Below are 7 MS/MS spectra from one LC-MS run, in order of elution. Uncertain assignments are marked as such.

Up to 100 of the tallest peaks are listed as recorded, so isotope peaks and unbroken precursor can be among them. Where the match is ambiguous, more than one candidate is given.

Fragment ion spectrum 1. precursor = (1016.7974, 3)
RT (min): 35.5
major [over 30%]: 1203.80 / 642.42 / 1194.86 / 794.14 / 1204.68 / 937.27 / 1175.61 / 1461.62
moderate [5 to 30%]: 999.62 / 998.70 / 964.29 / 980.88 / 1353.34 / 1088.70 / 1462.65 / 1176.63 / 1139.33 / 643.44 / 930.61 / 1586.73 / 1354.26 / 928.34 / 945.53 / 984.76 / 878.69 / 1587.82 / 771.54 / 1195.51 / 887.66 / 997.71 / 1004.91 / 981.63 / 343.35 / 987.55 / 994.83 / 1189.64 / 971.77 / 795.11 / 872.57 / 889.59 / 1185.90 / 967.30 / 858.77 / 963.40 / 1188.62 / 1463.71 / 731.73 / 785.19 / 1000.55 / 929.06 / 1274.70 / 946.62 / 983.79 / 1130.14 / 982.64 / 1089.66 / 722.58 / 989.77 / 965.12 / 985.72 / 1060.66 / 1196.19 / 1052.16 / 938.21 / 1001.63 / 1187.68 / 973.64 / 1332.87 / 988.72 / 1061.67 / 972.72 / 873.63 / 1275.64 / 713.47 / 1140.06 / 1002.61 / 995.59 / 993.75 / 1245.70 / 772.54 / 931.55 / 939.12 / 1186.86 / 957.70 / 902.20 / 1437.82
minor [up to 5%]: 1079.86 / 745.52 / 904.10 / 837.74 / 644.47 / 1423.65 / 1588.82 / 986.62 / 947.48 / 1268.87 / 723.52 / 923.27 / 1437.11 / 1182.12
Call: RAASETESLDQGSEPSQVSSETEPSDPAR picked at isotope +1
Reliability: 75%
Lower-ranked matches: RAASETESLDQGSEPSQ(deam)VSSETEPSDPAR (prob. 10%); RAASETESLDQ(deam)GSEPSQVSSETEPSDPAR (prob. 10%)
Annotation for the leading candidate:
mz,ion
1203.80,b23(2+)
642.42,y6
1194.86,b23-18(2+)
794.14,y15(2+)
937.27,b18(2+)
1175.61,y11
1461.62,b14
980.88,b19(2+)
1353.34,b26(2+)
1088.70,b21(2+) or y10
1462.65,b14 iso1
1176.63,y11 iso1
1139.33,b22(2+)
643.44,y6 iso1
930.61,y18(2+)
1586.73,y15
945.53,b9
878.69,b17-18(2+)
1587.82,y15 iso1
771.54,y7 or b15-17(2+)
887.66,b17(2+)
343.35,y3
994.83,y19(2+)
872.57,y8
858.77,y16(2+)
1188.62,b11
731.73,b14(2+)
1274.70,y12
946.62,b9 iso1
1130.14,b22-18(2+)
722.58,b14-18(2+)
1060.66,b10
1052.16,y20(2+)
873.63,y8 iso1
1275.64,y12 iso1
1245.70,b12
902.20,y17(2+)

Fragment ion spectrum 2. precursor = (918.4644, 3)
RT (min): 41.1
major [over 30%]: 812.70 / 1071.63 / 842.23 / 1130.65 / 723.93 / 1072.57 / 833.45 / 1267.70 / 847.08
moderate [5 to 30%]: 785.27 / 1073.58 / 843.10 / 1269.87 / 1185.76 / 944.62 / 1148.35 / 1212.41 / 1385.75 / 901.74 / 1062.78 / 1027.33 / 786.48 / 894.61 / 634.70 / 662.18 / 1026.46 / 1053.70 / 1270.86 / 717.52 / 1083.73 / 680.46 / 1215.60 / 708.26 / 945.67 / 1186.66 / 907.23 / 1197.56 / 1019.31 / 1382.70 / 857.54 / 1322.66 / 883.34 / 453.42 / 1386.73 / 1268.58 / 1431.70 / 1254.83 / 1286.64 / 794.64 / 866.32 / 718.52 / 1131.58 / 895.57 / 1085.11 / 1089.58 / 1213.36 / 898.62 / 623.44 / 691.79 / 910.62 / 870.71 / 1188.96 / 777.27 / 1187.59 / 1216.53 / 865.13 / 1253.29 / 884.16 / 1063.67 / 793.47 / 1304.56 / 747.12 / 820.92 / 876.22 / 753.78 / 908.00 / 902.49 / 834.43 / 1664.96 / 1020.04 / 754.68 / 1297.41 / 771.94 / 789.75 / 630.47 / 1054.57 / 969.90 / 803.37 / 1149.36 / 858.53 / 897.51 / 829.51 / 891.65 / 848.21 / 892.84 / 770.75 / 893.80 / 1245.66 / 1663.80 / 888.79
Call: SKDKEDLVC(pam)SAALHNPQESPATLTK
Reliability: 70%
Lower-ranked matches: none found
Annotation:
mz,ion
1071.63,y10
842.23,b15(2+)
1072.57,y10 iso1
847.08,y23(3+)
785.27,b14(2+)
1269.87,y23(2+)
1185.76,y11
1148.35,y21(2+)
1212.41,y22(2+)
1062.78,b19(2+)
662.18,y12(2+)
1026.46,y19(2+)
1053.70,b19-18(2+) or y10-18
717.52,y7
1083.73,y20(2+)
1186.66,y11 iso1
1197.56,b22(2+)
1019.31,b18(2+)
1322.66,y12
1431.70,b13
1089.58,b9
753.78,y14(2+)
1664.96,y16
789.75,y15(2+)
630.47,y6
897.51,b8-18
829.51,y8-17

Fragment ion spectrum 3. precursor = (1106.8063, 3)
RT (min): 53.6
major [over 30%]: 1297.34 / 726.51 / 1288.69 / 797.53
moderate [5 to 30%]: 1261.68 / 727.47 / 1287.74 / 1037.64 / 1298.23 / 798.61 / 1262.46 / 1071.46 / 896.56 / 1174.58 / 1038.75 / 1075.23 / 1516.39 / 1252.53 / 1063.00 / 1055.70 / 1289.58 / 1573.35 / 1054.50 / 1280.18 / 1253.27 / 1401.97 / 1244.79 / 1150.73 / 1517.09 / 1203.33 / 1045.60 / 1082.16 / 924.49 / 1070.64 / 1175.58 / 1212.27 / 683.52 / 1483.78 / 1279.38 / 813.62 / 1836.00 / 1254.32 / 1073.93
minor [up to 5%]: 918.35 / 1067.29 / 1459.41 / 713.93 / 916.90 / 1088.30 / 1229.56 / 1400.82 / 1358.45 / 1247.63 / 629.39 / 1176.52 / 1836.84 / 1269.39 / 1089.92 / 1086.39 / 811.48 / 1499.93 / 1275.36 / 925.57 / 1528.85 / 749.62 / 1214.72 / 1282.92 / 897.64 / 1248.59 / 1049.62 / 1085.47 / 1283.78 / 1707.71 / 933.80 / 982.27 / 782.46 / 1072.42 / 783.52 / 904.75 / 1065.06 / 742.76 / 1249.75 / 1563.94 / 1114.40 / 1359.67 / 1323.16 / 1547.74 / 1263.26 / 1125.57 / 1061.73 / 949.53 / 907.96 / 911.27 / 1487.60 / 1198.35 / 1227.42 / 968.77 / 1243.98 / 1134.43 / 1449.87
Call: GHC(cam)QEGLC(cam)IC(cam)E(me)EGYQGPDC(cam)SAVAPPEDLR
Reliability: 50%
Lower-ranked matches: GHC(cam)QE(me)GLC(cam)IC(cam)EEGYQGPDC(cam)SAVAPPEDLR (prob. 20%); GHC(cam)QEGLC(cam)IC(cam)EE(me)GYQGPDC(cam)SAVAPPEDLR (prob. 10%)
Annotation for the leading candidate:
mz,ion
1297.34,b23(2+)
726.51,y6
797.53,y7
1261.68,b22(2+)
727.47,y6 iso1
1037.64,y10-17
798.61,y7 iso1
896.56,y8
1038.75,y10-17 iso1
1516.39,b27(2+)
1252.53,b22-18(2+)
1055.70,b9
1483.78,y14
629.39,y5
1214.72,y11
897.64,y8 iso1
1707.71,b14
782.46,b7
1487.60,b12

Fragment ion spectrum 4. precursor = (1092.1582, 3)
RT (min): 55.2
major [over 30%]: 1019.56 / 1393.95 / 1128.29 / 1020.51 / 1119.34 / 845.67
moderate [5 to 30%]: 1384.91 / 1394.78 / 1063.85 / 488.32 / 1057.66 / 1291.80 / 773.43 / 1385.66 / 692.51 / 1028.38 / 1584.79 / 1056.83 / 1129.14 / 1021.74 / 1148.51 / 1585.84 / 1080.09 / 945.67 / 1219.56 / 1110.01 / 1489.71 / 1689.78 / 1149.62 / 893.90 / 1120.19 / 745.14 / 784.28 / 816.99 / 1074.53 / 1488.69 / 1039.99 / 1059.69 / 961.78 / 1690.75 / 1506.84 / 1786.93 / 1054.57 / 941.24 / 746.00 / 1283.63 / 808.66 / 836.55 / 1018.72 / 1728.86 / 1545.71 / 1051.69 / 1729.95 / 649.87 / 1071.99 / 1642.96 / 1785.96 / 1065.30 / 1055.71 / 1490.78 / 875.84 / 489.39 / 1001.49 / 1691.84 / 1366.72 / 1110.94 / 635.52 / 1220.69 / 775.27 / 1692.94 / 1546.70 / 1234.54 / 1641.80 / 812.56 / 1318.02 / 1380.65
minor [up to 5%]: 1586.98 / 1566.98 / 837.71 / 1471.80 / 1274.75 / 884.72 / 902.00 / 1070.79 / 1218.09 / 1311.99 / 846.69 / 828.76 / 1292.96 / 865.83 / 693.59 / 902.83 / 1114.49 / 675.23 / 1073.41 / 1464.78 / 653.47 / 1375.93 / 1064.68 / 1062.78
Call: SQLQALHIGM(ox)DSSSIGSGPGDAEPDDGFPESR picked at isotope +1
Reliability: 30%
Lower-ranked matches: SQ(deam)LQALHIGM(ox)DSSSIGSGPGDAEPDDGFPESR (prob. 25%); SQLQ(deam)ALHIGM(ox)DSSSIGSGPGDAEPDDGFPESR (prob. 25%)
Annotation for the leading candidate:
mz,ion
1019.56,y9
1393.95,b28(2+)
1128.29,b23(2+)
1020.51,y9 iso1
1119.34,b23-18(2+)
845.67,y17(2+)
1384.91,b28-18(2+) or b13
1063.85,b22(2+)
488.32,y4
1291.80,b26(2+)
773.43,y15(2+)
692.51,y6
1028.38,b21(2+)
1584.79,b15
1148.51,y10
1585.84,b15 iso1
945.67,y19(2+)
1219.56,y11
1689.78,y17
1149.62,y10 iso1
745.14,y14(2+)
816.99,y16(2+)
1488.69,y14
1690.75,y17 iso1
1506.84,b30(2+)
1786.93,b18 iso1
1728.86,b17
1545.71,y15
1729.95,b17 iso1
1642.96,b16 iso1
1785.96,b18
489.39,y4 iso1
1001.49,y9-18
1366.72,b13-18
635.52,y5
1220.69,y11 iso1
1546.70,y15 iso1
1641.80,b16
1471.80,b14
902.00,y18(2+)
693.59,y6 iso1

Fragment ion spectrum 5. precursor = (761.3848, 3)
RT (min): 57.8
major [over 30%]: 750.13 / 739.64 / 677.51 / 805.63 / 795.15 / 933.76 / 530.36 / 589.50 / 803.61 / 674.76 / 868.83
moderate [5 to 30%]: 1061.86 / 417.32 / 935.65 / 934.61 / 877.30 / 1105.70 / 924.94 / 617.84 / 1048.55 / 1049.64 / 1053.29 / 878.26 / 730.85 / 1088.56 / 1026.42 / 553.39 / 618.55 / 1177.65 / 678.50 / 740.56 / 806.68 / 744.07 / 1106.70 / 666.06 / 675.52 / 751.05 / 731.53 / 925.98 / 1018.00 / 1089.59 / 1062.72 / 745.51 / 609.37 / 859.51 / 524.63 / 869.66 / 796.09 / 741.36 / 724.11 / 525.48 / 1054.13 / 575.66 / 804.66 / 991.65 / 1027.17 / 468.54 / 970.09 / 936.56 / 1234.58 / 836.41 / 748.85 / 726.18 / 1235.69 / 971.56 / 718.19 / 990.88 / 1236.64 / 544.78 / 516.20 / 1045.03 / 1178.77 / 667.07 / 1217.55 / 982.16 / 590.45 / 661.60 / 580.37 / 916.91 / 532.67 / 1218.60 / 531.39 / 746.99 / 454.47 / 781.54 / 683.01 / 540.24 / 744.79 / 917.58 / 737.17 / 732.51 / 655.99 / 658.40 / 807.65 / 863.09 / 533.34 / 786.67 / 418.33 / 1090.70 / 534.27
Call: HVALTLWDQLGDGTPQHHQ(deam)K
Reliability: 20%
Lower-ranked matches: HVALTLWDQLGDGTPQ(deam)HHQK (prob. 15%)
Annotation for the leading candidate:
mz,ion
933.76,y8
589.50,b10(2+)
935.65,b17(2+)
934.61,y8 iso1
1105.70,y10
1048.55,y9
553.39,y10(2+)
1177.65,b10
1106.70,y10 iso1
731.53,y13(2+)
1178.77,b10 iso1
683.01,y18(3+)

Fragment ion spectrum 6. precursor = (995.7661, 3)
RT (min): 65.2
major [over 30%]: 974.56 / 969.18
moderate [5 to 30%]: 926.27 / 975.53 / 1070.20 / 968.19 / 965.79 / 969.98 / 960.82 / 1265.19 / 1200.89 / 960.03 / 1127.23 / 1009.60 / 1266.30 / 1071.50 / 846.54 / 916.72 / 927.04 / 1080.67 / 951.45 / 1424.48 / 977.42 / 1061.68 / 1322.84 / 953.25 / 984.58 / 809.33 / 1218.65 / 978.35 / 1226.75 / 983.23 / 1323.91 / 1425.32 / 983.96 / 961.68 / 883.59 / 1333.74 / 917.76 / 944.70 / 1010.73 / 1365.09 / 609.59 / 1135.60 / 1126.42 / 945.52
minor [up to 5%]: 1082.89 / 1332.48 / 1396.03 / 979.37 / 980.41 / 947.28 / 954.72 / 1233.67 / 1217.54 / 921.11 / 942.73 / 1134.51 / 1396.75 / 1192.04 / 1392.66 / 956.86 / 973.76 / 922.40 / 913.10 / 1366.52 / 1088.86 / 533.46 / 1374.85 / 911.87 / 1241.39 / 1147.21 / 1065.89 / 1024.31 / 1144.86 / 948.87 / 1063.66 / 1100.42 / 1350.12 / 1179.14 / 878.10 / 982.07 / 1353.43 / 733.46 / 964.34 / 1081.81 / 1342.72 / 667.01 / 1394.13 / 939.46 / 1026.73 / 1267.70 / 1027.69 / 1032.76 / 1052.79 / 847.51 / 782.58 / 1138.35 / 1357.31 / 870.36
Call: HGM(ox)DEFISSNPC(cam)N(deam)FDHASLFEMVQR
Reliability: 55%
Lower-ranked matches: HGM(ox)DEFISSN(deam)PC(cam)NFDHASLFEMVQR (prob. 30%)
Annotation for the leading candidate:
mz,ion
974.56,y16-18(2+)
926.27,y15(2+)
1265.19,y21(2+)
1200.89,y20(2+)
1127.23,y19(2+)
1009.60,y8
846.54,b7
1080.67,y9
1010.73,y8 iso1
1134.51,b10
533.46,y4
733.46,b6
1081.81,y9 iso1
847.51,b7 iso1

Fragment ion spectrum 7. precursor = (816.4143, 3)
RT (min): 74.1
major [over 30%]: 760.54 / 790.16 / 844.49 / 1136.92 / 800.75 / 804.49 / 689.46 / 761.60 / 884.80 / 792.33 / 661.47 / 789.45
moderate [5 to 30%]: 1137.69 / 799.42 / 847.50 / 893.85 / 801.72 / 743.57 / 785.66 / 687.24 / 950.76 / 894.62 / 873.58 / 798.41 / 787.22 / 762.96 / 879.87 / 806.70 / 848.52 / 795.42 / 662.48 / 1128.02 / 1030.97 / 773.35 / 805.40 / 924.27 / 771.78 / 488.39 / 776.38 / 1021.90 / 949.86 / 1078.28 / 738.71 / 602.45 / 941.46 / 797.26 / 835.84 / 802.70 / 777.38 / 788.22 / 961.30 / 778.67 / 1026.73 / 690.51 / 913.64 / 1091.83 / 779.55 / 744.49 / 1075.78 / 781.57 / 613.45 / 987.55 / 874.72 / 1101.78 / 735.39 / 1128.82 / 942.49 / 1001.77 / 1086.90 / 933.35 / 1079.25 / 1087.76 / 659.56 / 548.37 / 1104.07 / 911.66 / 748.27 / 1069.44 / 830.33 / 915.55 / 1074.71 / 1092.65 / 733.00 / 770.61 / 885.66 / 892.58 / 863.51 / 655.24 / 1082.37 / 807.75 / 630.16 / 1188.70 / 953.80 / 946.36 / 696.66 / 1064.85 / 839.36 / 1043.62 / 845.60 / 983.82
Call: VFDWIDANLNEQ(deam)QIASNTLVR
Reliability: 60%
Lower-ranked matches: VFDWIDANLN(deam)EQQIASNTLVR (prob. 25%); VFDWIDANLNEQQ(deam)IASNTLVR (prob. 10%)
Annotation for the leading candidate:
mz,ion
760.54,y7
844.49,b14(2+)
1136.92,b20(2+)
800.75,y14(2+)
689.46,y6
761.60,y7 iso1
661.47,b5
847.50,b7
950.76,y17(2+)
873.58,y8
662.48,b5 iso1
488.39,y4
776.38,b6
602.45,y5
690.51,y6 iso1
874.72,y8 iso1
659.56,b11(2+)
548.37,b4
1074.71,b9
1188.70,b10
1043.62,y18(2+)

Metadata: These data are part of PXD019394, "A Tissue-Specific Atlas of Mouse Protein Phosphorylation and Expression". Organism: Mus musculus. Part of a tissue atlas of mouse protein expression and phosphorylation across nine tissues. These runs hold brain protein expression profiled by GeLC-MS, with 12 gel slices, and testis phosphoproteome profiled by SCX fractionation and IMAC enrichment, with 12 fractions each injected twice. Experimental condition: run type: fraction series; material: brain; extract: whole proteome, in-gel tryptic digest; fraction: 3. Digestion protease: trypsin. Fragmentation by CID; spectra measured on LTQ Orbitrap. Fragment masses are of low resolution, good to about 0.5 m/z.